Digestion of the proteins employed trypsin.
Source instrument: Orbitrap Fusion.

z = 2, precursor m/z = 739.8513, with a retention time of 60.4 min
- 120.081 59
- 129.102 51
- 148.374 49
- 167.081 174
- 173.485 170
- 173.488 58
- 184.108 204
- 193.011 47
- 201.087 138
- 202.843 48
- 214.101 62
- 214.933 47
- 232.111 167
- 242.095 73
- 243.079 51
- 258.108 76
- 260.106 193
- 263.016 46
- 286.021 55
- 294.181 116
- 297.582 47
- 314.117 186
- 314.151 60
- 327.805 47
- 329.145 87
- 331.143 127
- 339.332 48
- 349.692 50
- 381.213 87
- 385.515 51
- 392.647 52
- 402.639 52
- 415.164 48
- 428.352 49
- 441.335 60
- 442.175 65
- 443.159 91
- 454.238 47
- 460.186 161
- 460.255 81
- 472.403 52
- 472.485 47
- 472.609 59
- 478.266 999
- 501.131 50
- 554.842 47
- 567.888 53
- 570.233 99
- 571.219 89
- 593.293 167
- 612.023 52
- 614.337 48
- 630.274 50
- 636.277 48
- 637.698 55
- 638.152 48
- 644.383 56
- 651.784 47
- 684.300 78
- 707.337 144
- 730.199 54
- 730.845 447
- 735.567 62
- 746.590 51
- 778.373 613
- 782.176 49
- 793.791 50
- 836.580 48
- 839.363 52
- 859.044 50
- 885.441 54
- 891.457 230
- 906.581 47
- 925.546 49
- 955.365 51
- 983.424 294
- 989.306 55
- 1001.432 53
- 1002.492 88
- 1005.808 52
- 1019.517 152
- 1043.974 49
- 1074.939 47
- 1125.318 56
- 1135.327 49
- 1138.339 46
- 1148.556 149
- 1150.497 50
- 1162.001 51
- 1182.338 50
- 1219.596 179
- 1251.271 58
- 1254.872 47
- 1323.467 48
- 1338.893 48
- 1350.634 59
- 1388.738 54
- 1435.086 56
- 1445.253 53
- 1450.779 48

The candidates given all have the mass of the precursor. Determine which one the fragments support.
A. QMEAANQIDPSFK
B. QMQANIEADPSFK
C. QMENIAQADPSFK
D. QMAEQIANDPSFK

D, that is, QMAEQIANDPSFK.

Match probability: 0.99
Assigned peaks: imm. F 120.081 | y1-H2O 129.102 | internal AE 201.087 | a2 232.111 | b2-H2O 242.095 | b2-NH3 243.079 | internal EQ 258.108 | b2 260.106 | y2 294.181 | b3-NH3 314.117 | internal AEQ 329.145 | b3 331.143 | y3 381.213 | b4-H2O 442.175 | b4-NH3 443.159 | b4 460.186 | y4-H2O 460.255 | y4 478.266 | b5-H2O 570.233 | b5-NH3 571.219 | y5 593.293 | b6-NH3 684.300 | y6 707.337 | parent-H2O++ 730.845 | y7 778.373 | y8 891.457 | b9-H2O 983.424 | b9 1001.432 | y9-NH3 1002.492 | y9 1019.517 | y10 1148.556 | y11 1219.596 | y12 1350.634